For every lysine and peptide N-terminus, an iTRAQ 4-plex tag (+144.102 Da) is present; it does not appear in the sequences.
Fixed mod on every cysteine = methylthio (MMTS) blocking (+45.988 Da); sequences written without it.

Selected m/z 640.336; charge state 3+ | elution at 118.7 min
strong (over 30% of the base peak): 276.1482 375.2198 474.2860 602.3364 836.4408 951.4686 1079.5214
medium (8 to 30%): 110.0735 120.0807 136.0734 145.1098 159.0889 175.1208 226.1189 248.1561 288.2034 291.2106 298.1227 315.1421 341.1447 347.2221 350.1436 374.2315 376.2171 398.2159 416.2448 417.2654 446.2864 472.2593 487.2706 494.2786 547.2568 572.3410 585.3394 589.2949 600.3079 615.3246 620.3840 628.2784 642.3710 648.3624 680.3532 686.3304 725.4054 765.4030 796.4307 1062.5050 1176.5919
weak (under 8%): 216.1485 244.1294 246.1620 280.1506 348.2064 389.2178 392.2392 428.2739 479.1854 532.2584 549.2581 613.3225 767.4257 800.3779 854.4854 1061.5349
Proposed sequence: MVVPATPQDAYWQLR
How sure: 99%
Modifications: only the fixed ones
Calculated mass: 1917.9893 Da
From protein: Alpha-ketoacid dehydrogenase subunit beta (DN052_00380, A0A2W1K3X8)
Residues: 145-159
Taxon: Acidithiobacillus ferrooxidans
Ion assignments: Y immonium at 136.0734 | tag ion at 145.1098 | W immonium at 159.0889 | y1 at 175.1208 | internal-PQ at 226.1189 | a1 at 248.1561 | b1 at 276.1482 | y2 at 288.2034 | internal-WQ at 315.1421 | internal-PQD at 341.1447 | a2 at 347.2221 | b2 at 375.2198 | a3 at 446.2864 | b3 at 474.2860 | y4 at 602.3364 | b5 at 642.3710 | b6-H2O at 725.4054 | y5 at 765.4030 | y6 at 836.4408 | y7 at 951.4686 | y8-H2O at 1061.5349 | y8-NH3 at 1062.5050 | y8 at 1079.5214 | y9 at 1176.5919

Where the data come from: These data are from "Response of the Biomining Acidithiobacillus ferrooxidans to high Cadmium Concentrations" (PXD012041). The sample is from Acidithiobacillus ferrooxidans ATCC 53993. Experimental condition: strain: ATCC 53993; material: cells; itraq mix: control (114), adapted to 100 mM CdSO4 (115), 60 min shock in 75 mM CdSO4 (116). Digested with trypsin. Acquired on TripleTOF 5600.